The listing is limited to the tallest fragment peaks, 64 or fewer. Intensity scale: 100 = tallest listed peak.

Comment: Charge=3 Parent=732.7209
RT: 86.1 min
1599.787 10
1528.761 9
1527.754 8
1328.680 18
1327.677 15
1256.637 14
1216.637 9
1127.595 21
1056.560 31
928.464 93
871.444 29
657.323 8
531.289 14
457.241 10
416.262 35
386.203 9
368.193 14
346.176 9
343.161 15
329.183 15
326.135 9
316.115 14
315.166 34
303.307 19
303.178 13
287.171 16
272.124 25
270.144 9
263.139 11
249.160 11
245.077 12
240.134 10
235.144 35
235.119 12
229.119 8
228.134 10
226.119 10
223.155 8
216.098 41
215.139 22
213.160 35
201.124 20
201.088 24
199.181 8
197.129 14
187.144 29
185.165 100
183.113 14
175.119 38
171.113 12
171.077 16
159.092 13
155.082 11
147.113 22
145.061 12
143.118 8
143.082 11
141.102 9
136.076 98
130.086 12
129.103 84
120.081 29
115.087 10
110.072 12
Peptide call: VLSGAVAAEAAEAKGPGWDLQR
Probability correct: 99%
Mass error: +3.4 ppm
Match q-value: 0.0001
Protein match: Spliceosome associated factor 3, U4/U6 recycling protein (Sart3, Q9JLI8)
Position in protein: 38-59
Order not fixed by the main ion series: V1-L2, S3-A8, E9-A10, P16-W18
Annotation:
159.092 → W immonium
175.119 → y1
185.165 → a2
213.160 → b2
216.098 → SGA internal
228.134 → GAV internal
272.124 → AAE internal
303.178 → y2
315.166 → SGAV internal
329.183 → EAK internal
343.161 → AAEA internal
386.203 → EAKG internal
416.262 → y3
531.289 → y4
871.444 → y7
928.464 → y8
1056.560 → y9
1127.595 → y10
1256.637 → y11
1327.677 → y12
1328.680 → y12 isotope
1527.754 → y14
1528.761 → y14 isotope

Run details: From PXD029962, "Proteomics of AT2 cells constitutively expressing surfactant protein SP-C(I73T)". Biological source: Mus musculus. Conditions of this sample: strain: C57BL/6J; material: isolated lung alveolar type 2 cells; genotype: wild type (WT/CreERT). Cleavage enzyme: trypsin. Recorded with HCD fragmentation (instrument: Q Exactive HF).